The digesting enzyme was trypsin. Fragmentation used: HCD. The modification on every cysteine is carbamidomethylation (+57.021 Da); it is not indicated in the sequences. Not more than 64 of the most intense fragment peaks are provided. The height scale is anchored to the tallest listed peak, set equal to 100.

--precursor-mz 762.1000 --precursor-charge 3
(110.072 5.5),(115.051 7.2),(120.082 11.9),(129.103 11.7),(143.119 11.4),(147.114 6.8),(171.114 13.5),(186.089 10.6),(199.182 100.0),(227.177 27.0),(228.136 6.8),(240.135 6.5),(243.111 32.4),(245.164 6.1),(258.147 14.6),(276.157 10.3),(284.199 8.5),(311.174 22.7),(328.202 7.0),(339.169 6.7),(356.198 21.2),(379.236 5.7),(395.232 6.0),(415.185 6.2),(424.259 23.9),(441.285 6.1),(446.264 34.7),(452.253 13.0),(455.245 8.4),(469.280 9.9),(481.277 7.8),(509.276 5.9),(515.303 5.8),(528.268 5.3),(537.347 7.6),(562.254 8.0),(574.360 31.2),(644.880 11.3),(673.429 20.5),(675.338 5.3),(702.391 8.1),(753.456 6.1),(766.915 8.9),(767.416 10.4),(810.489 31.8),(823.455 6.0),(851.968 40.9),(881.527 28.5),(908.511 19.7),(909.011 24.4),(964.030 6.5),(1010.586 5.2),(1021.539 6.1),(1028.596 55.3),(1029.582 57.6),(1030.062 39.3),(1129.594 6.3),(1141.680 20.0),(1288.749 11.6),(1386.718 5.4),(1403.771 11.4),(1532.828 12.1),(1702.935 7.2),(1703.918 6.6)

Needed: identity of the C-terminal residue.
Lysine [K].

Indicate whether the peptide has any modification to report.
No, none to report.

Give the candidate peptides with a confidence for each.
LLGGQLGLEDFIFAHVKGIEK (confidence 0.99)

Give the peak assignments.
- imm. H, 110.07
- internal GG, 115.05
- imm. F, 120.08
- y1-18, 129.10
- internal LG-28, 143.12
- y1, 147.11
- internal LG, 171.11
- internal GQ, 186.09
- a2, 199.18
- b2, 227.18
- internal LGG, 228.14
- internal GGQ, 243.11
- y2-18, 258.15
- y2, 276.16
- b3, 284.20
- internal LGGQ, 356.20
- internal GLED, 415.19
- a5, 441.29
- y4, 446.26
- b5-17, 452.25
- internal FAHV, 455.25
- b5, 469.28
- y5, 574.36
- y11^2, 644.88
- y6, 673.43
- y12^2, 702.39
- y13^2, 766.92
- y13^2 13C, 767.42
- y7, 810.49
- y14^2, 823.46
- y15^2, 851.97
- y8, 881.53
- y16^2, 908.51
- y16^2 13C, 909.01
- y17-17^2, 964.03
- y9-18, 1010.59
- y9, 1028.60
- y10, 1141.68
- y11, 1288.75
- b13, 1403.77
- y13, 1532.83
- y15, 1702.94

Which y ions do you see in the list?
y1, y2, y4, y5, y6, y7, y8, y9, y10, y11, y12, y13, y14, y15 and y16.